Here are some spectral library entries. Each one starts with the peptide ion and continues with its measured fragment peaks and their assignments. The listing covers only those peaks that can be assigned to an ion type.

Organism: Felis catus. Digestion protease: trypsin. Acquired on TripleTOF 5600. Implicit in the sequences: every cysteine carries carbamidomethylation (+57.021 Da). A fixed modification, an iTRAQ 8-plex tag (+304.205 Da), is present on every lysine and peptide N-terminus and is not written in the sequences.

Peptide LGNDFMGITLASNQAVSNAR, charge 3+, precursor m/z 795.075
175.12,"100" [y1] 187.14,"37" [int IT-CO] 215.14,"31" [int IT] 305.21,"32" [cleaved tag] 418.29,"100" [b1]
447.23,"92" [y4] 546.29,"63" [y5] 617.34,"76" [y6] 745.40,"30" [y7] 859.44,"46" [y8]
946.44,"89" [y18-NH3++] 946.47,"84" [y9] 983.46,"66" [y19++] 1017.50,"92" [y10] 1130.59,"52" [y11]
1236.60,"45" [b9-NH3]
How sure: almost certain, 99%

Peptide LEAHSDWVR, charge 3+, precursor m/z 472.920
110.07,"100" [imm(H)] 158.09,"9" [y1-NH3] 159.09,"41" [imm(W)] 175.12,"36" [y1] 181.11,"6" [int AH-CO]
209.10,"10" [int AH] 257.16,"9" [y2-NH3] 274.19,"6" [y2] 302.12,"5" [int DW] 305.21,"13" [cleaved tag]
340.13,"6" [int HSD] 389.15,"10" [int SDW] 390.30,"10" [a1] 418.29,"51" [b1] 443.24,"6" [y3-NH3]
460.27,"57" [y3] 519.35,"6" [a2] 547.34,"60" [b2] 575.30,"17" [y4] 618.37,"33" [b3]
662.33,"68" [y5] 781.38,"4" [y6-H2O] 799.39,"17" [y6] 957.49,"5" [b6]
How sure: almost certain, 99%